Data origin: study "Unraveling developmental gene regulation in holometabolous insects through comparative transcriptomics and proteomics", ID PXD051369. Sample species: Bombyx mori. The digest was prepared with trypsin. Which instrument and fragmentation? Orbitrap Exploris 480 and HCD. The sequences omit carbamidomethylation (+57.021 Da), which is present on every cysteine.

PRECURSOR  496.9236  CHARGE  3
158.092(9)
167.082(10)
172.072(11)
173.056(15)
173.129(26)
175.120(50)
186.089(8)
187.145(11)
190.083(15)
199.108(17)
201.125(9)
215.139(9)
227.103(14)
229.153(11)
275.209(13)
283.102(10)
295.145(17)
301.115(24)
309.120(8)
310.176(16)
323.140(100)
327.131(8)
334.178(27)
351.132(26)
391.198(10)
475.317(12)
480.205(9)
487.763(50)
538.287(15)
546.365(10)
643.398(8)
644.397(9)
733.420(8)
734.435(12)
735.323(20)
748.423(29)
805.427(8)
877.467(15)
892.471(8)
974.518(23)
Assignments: {"275.209": "y2", "546.365": "y5", "748.423": "y7", "877.467": "y8", "974.518": "y9", "487.763": "y9++", "538.287": "y10++", "173.056": "b2", "301.115": "b3", "283.102": "b3-H2O"}
Possible peptides:
#1 DGQITPESDASLKK	99%
Calculated monoisotopic mass: 1487.7468 Da
Error: +1.5 ppm
Matched intensity: 29%
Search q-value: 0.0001
Precursor neutral mass: 1487.749 Da